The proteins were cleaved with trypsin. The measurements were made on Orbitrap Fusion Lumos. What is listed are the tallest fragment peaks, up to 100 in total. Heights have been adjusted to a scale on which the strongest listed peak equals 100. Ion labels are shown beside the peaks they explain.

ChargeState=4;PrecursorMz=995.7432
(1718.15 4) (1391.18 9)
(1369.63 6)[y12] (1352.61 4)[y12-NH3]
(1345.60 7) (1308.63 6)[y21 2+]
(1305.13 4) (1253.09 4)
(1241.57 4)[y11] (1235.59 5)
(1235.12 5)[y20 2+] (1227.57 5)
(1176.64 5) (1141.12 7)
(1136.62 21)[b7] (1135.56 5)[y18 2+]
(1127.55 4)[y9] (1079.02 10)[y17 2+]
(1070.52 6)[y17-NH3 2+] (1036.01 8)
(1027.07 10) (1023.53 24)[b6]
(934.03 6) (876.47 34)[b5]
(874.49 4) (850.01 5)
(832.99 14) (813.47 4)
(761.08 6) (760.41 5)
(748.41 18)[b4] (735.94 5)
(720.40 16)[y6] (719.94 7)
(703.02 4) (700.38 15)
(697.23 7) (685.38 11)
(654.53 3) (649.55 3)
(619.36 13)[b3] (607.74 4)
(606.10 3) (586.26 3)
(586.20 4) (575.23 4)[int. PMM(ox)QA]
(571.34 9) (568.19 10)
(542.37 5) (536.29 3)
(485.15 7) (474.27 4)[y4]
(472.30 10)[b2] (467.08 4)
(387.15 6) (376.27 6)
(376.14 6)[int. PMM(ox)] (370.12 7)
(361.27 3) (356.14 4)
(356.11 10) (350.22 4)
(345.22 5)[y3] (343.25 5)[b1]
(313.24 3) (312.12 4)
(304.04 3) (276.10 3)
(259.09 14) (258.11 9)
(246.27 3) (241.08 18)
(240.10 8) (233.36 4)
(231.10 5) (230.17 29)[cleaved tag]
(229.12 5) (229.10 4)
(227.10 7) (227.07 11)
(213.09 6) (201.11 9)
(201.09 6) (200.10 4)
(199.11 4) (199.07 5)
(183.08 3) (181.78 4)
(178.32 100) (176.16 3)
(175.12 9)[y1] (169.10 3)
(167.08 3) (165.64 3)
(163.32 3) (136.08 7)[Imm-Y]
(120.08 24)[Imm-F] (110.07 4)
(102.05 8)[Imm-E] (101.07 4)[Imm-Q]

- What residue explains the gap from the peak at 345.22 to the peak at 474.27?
  The distance between the peaks is 129.05, which fits the residue mass of glutamate (E), 129.04.

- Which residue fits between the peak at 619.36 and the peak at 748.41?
  The separation is 129.05, consistent with glutamate (E) at residue mass 129.04.

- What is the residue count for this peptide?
  30 residues long.

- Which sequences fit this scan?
  #1 (tmt)-IEFEQFLPMM(ox)QAISNNK(tmt)DQGGYEDFVEGLR 85%
#2 (tmt)-IEFEQFLPM(ox)MQAISNNK(tmt)DQGGYEDFVEGLR 15%

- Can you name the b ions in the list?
  b1, b2, b3, b4, b5, b6 and b7.

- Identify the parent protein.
  Myosin light chain 1/3, skeletal muscle isoform (Myl1, P05977), residues 102 to 131.

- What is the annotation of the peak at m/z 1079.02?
  m/z 1079.02 = y17 2+; the last 17 residues (SNNKDQGGYEDFVEGLR), charge 2+.